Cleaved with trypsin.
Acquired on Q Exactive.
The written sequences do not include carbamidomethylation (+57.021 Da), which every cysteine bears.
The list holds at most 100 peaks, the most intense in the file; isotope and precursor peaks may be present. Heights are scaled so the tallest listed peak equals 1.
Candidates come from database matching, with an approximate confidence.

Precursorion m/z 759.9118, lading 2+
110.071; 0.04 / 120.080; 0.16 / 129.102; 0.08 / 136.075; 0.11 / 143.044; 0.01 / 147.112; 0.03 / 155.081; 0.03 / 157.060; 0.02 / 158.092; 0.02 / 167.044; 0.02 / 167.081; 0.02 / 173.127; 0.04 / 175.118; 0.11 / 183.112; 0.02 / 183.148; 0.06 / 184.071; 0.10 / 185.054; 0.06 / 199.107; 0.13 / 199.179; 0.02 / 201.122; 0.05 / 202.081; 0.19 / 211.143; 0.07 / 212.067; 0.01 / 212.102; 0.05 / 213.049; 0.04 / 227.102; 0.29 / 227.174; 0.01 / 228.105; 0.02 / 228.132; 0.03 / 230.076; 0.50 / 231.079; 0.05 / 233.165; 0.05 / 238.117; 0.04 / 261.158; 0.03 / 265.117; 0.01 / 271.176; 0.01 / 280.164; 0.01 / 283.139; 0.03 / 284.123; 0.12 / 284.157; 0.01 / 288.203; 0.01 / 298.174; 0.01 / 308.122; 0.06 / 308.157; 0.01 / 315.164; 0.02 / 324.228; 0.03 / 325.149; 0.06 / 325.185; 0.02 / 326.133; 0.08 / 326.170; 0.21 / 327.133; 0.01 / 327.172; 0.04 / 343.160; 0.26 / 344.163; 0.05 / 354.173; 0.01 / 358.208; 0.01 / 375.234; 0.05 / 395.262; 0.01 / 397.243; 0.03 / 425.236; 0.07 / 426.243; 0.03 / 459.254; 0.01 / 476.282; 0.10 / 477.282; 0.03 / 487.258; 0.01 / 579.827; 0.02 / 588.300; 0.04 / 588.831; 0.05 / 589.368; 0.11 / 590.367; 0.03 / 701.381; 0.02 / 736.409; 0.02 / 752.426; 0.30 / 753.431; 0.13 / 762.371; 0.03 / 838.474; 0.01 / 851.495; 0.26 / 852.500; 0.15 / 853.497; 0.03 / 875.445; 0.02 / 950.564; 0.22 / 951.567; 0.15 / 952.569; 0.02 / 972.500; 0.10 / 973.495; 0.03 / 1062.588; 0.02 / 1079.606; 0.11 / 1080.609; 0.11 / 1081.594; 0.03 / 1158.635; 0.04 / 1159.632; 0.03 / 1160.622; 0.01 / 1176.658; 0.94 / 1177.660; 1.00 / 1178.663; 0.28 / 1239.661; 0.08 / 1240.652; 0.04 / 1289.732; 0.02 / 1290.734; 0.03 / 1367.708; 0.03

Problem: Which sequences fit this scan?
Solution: NDLPEVVYLTSIR [very strong]

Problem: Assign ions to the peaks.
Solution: 175.118 y1 +R, 288.203 y2 +I, 375.234 y3 +S, 476.282 y4 +T, 589.368 y5 +L, 752.426 y6 +Y, 851.495 y7 +V, 950.564 y8 +V, 1079.606 y9 +E, 1176.658 y10 +P, 588.831 y10^2+, 1289.732 y11 +L, 230.076 b2 +ND, 343.160 b3 +L, 158.092 y1-NH3, 271.176 y2-NH3, 358.208 y3-NH3, 459.254 y4-NH3, 1062.588 y9-NH3, 579.827 y10-H2O^2+, 212.067 b2-H2O, 213.049 b2-NH3, 325.149 b3-H2O, 326.133 b3-NH3, 202.081 a2, 315.164 a3, 173.127 int SI-CO, 183.112 int SI-H2O, 183.148 int LP-CO, 199.107 int PE-CO, 201.122 int SI, 211.143 int LP, 227.102 int PE, 326.170 int DLP, 425.236 int PEVV, 588.300 int PEVVY, 701.381 int PEVVYL, 136.075 imm. Y, 228.105 int PE iso1, 231.079 b2 iso1, 327.172 int DLP iso1, 344.163 b3 iso1, 426.243 int PEVV iso1, 477.282 y4 iso1, 590.367 y5 iso1, 753.431 y6 iso1, 852.500 y7 iso1, 853.497 y7 iso2, 951.567 y8 iso1, 952.569 y8 iso2, 1080.609 y9 iso1, 1177.660 y10 iso1, 1178.663 y10 iso2

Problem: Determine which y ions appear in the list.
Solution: y1, y2, y3, y4, y5, y6, y7, y8, y9, y10 and y11.

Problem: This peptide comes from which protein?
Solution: SLC9A3R1 (MEDL_3036, A0A8S3PUB7), residues 108 to 120; number of other genes with the same peptide: 1.

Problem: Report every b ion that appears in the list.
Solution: b2 and b3.

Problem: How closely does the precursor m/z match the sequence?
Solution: Compared with the calculated m/z (759.9118), the error amounts to +0.1 ppm.